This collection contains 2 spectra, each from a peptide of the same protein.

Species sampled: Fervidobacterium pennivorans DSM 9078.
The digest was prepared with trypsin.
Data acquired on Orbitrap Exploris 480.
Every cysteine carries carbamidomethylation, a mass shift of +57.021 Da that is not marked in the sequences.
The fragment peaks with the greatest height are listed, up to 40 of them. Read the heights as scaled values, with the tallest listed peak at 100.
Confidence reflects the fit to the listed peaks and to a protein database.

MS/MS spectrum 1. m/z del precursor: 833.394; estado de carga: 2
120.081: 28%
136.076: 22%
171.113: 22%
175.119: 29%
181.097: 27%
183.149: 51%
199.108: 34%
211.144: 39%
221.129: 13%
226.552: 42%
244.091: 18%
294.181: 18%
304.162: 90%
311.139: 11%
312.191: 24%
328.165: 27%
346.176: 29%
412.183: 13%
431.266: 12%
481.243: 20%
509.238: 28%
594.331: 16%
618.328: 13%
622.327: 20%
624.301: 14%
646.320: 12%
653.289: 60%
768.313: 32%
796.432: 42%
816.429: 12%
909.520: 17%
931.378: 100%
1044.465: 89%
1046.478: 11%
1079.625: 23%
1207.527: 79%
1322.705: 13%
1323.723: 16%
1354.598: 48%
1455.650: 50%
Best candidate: LPTFYIYDAYDER, near certain, 99%
Assigned peaks: 120.081 imm. F, 136.076 imm. Y, 171.113 int(PT-CO), 175.119 y1, 181.097 int(PT-H2O), 183.149 a2, 199.108 int(PT), 211.144 b2, 294.181 b3-H2O, 304.162 y2, 311.139 int(FY), 312.191 b3, 328.165 int(PTF-H2O), 346.176 int(PTF), 509.238 int(PTFY), 594.331 a5, 622.327 b5, 653.289 y5, 768.313 y6, 931.378 y7, 1044.465 y8, 1207.527 y9, 1354.598 y10, 1455.650 y11

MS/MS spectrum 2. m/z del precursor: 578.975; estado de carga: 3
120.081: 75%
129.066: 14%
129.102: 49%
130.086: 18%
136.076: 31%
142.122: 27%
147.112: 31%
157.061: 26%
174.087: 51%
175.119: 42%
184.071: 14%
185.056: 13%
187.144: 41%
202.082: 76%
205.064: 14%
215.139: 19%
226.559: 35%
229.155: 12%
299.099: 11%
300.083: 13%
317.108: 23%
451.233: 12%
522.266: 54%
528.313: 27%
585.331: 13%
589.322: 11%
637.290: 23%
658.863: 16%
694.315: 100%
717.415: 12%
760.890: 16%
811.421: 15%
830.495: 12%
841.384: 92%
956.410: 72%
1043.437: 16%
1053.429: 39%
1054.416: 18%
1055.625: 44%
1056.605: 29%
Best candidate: ITGM(+15.99)FNPQLKEELAK, near certain, 99%
Assigned peaks: 120.081 imm. F, 129.102 y1-H2O, 130.086 y1-NH3, 147.112 y1, 187.144 a2, 215.139 b2, 528.313 y9²⁺, 585.331 y10²⁺, 589.322 y5, 658.863 y11²⁺, 717.415 y6, 760.890 y13²⁺, 811.421 y14²⁺, 830.495 y7, 1055.625 y9
Another precursor seems to contribute: NSDFGDAFER, 2+, precursor 579.25. Ions: 175.119 y1, 202.082 b2, 317.108 b3, 451.233 y3, 522.266 y4, 694.315 y6, 841.384 y7, 956.410 y8

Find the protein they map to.
Mismatch repair ATPase (MutS family) (Ferpe_0544, H9UAY9).

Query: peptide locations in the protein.
LPTFYIYDAYDER (146-158), ITGMFNPQLKEELAK (261-275).

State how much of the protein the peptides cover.
Coverage by residue: 28 of 488 (6%).